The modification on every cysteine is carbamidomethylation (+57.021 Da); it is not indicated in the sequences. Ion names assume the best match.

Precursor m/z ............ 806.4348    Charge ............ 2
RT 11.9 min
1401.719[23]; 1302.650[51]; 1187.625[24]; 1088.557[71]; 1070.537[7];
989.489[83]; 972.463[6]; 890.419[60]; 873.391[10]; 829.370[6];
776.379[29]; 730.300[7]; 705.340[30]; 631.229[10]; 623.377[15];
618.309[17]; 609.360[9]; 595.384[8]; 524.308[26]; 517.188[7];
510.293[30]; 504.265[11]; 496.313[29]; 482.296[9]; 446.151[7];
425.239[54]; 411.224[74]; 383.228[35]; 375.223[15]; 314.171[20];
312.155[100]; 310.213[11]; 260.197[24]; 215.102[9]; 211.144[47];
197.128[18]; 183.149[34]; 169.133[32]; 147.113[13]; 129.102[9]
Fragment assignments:
- 147.113: y(1) +K
- 260.197: y(2) +L
- 375.223: y(3) +D
- 504.265: y(4) +E
- 618.309: y(5) +N
- 705.340: y(6) +S
- 776.379: y(7) +A
- 890.419: y(8) +N
- 989.489: y(9) +V
- 1088.557: y(10) +V
- 1187.625: y(11) +V
- 1302.650: y(12) +D
- 1401.719: y(13) +V
- 211.144: b(2) +LP
- 310.213: b(3) +V
- 425.239: b(4) +D
- 524.308: b(5) +V
- 623.377: b(6) +V
- 129.102: y(1)-H2O
- 873.391: y(8)-NH3
- 972.463: y(9)-NH3
- 1070.537: y(10)-H2O
- 183.149: a(2)
- 496.313: a(5)
- 595.384: a(6)
- 169.133: int. PV-CO
- 197.128: int. PV
- 215.102: int. VD
- 312.155: int. PVD
- 314.171: int. VDV
- 411.224: int. PVDV
- 446.151: int. SNED
- 510.293: int. PVDVV
- 609.360: int. PVDVVV
Sequences that fit:
1) LPVDVVVNASNEDLK [99%]
Modifications: none
Formula: C70H118N18O25
Bonds covered: 13 of 14
Residues whose order the peaks leave open: L1-P2

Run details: Protease: trypsin. The spectra were recorded on Orbitrap Fusion Lumos.